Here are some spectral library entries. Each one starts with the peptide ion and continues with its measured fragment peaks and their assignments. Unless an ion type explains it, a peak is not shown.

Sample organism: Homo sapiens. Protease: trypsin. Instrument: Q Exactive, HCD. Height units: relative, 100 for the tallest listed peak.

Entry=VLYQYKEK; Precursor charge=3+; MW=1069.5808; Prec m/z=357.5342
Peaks
101.071;8%(imm(Q))  102.056;7%(imm(E))  129.102;51%(y1-H2O)  130.086;17%(y1-NH3)  136.076;100%(imm(Y))
147.113;20%(y1)  185.165;24%(a2)  213.160;3%(b2)  258.145;12%(y2-H2O)  276.155;11%(y2)
292.129;14%(int. YQ)  292.166;7%(int. YK)  339.184;83%(y5-H2O++)  339.679;2%(y5-NH3++)  404.252;9%(y3)
421.208;7%(y6-NH3++)  429.722;7%(y6++)  486.266;3%(y7++)  549.266;3%(int. QYKE)  567.313;24%(y4)
677.360;4%(y5-H2O)  678.346;11%(y5-NH3)  695.369;11%(y5)  858.434;10%(y6)
Estimated confidence: 99%